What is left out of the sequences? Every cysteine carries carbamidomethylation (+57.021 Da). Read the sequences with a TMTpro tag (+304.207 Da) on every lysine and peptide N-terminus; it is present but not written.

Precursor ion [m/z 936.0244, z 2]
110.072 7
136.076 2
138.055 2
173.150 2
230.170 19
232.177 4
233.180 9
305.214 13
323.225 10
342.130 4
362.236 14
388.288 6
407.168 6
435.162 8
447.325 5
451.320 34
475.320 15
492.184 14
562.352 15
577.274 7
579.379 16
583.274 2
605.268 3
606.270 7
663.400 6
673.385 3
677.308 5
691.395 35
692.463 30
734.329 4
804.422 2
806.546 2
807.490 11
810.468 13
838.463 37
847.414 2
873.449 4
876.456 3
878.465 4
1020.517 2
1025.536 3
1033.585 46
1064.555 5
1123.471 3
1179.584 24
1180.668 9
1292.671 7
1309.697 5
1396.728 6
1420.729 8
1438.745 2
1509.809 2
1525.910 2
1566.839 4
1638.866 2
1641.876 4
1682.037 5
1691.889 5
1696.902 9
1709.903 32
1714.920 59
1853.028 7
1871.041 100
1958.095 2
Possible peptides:
1. GLSEFPEDLQK: 99%
Modifications: only the fixed ones; Monoisotopic mass: 1870.0333 Da; Precursor mass error: +0.5 ppm; Explained intensity: 62%; Cleavages seen: 9 of 10; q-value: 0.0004; From protein: Leucine-rich repeat-containing protein 57 (LRRC57, A0A9F5J4G6); Taxon: Python bivittatus; Measured neutral mass: 1870.034 Da
Marked peaks:
305.214  intact tag
342.130  int. PED
362.236  b(1)
447.325  a(2)
451.320  y(1)
475.320  b(2)
562.352  b(3)
579.379  y(2)
583.274  int. PEDLQ
663.400  a(4)
673.385  b(4)-H2O
691.395  b(4)
692.463  y(3)
807.490  y(4)
810.468  a(5)
838.463  b(5)
1033.585  y(6)
1064.555  b(7)
1179.584  b(8)
1292.671  b(9)
1309.697  y(8)
1396.728  y(9)
1420.729  b(10)
1509.809  y(10)
1871.041  parent

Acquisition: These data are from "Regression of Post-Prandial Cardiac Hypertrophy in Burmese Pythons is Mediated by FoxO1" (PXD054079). The sample under study is from Python bivittatus. Sample conditions: material: heart ventricle tissue; mixed: pooled feeding timepoints (TMT multiplex). The proteins underwent trypsin digestion. What were the spectra measured on? Q Exactive HF-X. Charge deconvolution was applied to those fragments whose charge was readable.